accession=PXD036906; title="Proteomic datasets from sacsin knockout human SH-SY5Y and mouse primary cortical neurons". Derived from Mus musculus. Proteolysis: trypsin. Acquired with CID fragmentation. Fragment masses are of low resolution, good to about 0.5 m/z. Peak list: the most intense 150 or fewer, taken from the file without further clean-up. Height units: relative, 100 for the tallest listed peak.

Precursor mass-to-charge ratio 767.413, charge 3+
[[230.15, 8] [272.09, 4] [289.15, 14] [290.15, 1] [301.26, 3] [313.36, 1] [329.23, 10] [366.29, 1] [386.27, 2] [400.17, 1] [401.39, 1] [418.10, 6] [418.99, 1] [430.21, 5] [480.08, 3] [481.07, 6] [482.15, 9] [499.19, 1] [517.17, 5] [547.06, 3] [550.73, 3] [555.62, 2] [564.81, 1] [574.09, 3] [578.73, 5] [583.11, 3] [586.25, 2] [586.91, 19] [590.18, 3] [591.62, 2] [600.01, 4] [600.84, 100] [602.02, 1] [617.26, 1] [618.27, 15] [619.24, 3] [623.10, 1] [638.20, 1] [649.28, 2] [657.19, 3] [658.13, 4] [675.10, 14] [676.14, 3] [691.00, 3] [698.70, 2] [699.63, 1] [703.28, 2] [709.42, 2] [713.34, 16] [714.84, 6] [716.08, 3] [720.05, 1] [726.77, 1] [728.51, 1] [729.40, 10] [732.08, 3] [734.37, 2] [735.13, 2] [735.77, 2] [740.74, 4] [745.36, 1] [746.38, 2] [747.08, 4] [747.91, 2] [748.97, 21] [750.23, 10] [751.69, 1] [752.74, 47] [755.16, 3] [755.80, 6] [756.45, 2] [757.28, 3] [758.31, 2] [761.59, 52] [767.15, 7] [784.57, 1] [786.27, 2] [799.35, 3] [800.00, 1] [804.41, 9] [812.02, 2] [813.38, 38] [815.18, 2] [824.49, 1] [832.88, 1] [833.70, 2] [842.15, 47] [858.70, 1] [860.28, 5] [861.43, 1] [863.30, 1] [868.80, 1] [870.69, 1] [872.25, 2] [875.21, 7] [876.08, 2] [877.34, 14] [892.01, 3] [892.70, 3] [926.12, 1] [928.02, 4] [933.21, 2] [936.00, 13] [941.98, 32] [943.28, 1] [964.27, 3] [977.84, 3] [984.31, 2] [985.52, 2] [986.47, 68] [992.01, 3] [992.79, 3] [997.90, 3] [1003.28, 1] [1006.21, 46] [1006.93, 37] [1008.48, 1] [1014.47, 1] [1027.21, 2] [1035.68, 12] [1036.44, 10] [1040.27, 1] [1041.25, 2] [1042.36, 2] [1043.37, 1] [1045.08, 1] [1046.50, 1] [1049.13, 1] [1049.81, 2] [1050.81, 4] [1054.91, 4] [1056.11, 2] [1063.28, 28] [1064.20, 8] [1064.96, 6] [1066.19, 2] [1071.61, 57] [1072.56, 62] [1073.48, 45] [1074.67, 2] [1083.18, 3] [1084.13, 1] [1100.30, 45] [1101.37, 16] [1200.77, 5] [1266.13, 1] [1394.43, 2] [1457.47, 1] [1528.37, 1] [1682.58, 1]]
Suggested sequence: (tmt)-VTSTPQK(tmt)PQAEQEENR
Estimated probability: 0.99
Modified residues: a TMT 6/10/11-plex tag on the N-terminus and a TMT 6/10/11-plex tag on K7; Formula: C91[13C]8H164N26[15N]2O34; Calculated monoisotopic mass: 2299.2174 Da; Bonds covered: 14 of 15; Source protein: Anaphase-promoting complex subunit 1 (Anapc1, P53995); Protein positions: 899-914; Taxon: Mus musculus; Precursor neutral mass: 2299.217 Da; Order not fixed by the main ion series: P5-Q6
Fragment matches: 600.84 -> b7²⁺ | 986.47 -> y15²⁺ | 761.59 -> p-H2O³⁺ | 842.15 -> y12²⁺ | 1006.21 -> b14²⁺ | 1100.30 -> y9 | 813.38 -> b11²⁺ | 941.98 -> b13²⁺ | 1063.28 -> b15²⁺ | 748.97 -> b10²⁺ | 713.34 -> b9²⁺ | 1101.37 -> y9 M+1 | 618.27 -> b4 | 289.15 -> y2 | 675.10 -> y5 | 877.34 -> b12²⁺ | 936.00 -> y14²⁺ | 729.40 -> y10²⁺ | 329.23 -> b1 | 804.41 -> y6 or b11-H2O²⁺ | 875.21 -> y7 | 418.10 -> y3 | 517.17 -> b3 | 430.21 -> b2 | 1200.77 -> b7 | 272.09 -> y2-NH3 | 657.19 -> y5-H2O | 550.73 -> y9²⁺ | 547.06 -> y4 | 619.24 -> b4 M+1 | 676.14 -> y5 M+1 | 649.28 -> b8²⁺ | 876.08 -> y7 M+1 | 418.99 -> y3 M+1